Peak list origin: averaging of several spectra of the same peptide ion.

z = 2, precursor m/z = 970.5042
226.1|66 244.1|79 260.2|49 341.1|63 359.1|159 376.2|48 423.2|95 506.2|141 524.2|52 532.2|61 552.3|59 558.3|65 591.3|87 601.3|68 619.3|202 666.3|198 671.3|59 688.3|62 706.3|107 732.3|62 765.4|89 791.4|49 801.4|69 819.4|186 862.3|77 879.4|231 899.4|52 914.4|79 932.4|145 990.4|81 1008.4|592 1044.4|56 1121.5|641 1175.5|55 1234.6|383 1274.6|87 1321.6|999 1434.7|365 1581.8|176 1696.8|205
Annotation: y2 +IK 260.2; y3 +Y 423.2; y4 +E 552.3; y5 +N 666.3; y6 +V 765.4; y7 +N 879.4; y8 +E 1008.4; y9 +I 1121.5; y10 +L 1234.6; y11 +S 1321.6; y12 +L 1434.7; y13 +F 1581.8; y14 +D 1696.8; b2 +DK 244.1; b3 +D 359.1; b4 +F 506.2; b5 +L 619.3; b6 +S 706.3; b7 +L 819.4; b8 +I 932.4; b10 +EN 1175.5; b11 +V 1274.6; y7-NH3 862.3; y8-H2O 990.4; b2-H2O 226.1; b3-H2O 341.1; b5-H2O 601.3; b6-H2O 688.3; b7-H2O 801.4; b8-H2O 914.4; b9-NH3 1044.4; a5 591.3
Possible peptides:
1. DKDFLSLIENVNEYIK	99%
Modified residues: none; Source protein: Cytochrome P450 2C12, female-specific (Cyp2c12, P11510); Position in protein: 191-206; Protein's organism: Rattus norvegicus; Stretches of unproven order: D1-K2, I15-K16

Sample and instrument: The sample originates from Rattus norvegicus. Fragmentation by CID. Fragment m/z values are accurate only to about 0.5.